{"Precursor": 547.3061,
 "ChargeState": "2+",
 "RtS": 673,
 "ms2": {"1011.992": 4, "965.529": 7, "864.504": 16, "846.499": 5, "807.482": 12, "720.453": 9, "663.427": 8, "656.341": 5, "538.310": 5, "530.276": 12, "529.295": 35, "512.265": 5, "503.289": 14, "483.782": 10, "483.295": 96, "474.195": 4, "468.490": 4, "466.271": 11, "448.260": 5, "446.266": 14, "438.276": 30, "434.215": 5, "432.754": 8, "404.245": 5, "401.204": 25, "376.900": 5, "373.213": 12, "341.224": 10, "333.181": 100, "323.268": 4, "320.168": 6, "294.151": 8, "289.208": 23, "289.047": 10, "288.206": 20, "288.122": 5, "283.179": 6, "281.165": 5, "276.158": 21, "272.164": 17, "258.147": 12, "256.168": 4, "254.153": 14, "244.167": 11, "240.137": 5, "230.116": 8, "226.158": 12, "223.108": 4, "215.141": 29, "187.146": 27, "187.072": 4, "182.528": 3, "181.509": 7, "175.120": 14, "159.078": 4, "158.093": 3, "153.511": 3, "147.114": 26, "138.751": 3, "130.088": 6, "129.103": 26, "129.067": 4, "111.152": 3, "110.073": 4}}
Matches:
#1 GATGSGPKPPPK (confidence 99%)
Modified residues: none; Theoretical neutral mass: 1092.5928 Da; Share of listed intensity explained: 25%; Neutral mass: 1092.598 Da
Peak assignments: 129.067 -> b2+, 129.103 -> y1-H2O+, 130.088 -> y1-NH3+, 147.114 -> y1+, 226.158 -> y2-H2O+, 230.116 -> b3+, 244.167 -> y2+, 320.168 -> b8-NH3++, 341.224 -> y3+, 404.245 -> y8++, 432.754 -> y9++, 438.276 -> y4+, 538.310 -> p-H2O++, 656.341 -> b8+, 663.427 -> y6+, 720.453 -> y7+, 807.482 -> y8+, 846.499 -> y9-H2O+, 864.504 -> y9+

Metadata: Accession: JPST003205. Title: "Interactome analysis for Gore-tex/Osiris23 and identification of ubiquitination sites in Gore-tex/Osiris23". This sample is of Drosophila melanogaster origin. The study asks how the ER protein Gore-tex/Osiris23 (Gox) drives nanopore formation in Drosophila olfactory hair cuticle through ER-phagy and endocytosis. Affinity purification mass spectrometry of tagged Gox expressed in S2 cells was used to find interacting proteins, and a PTM analysis mapped Gox ubiquitination sites. Conditions of this sample: strain: Schneider 2 (S2) cells; material: cultured cells; medium: Sf-900II serum-free medium. Proteins were subjected to digestion with trypsin.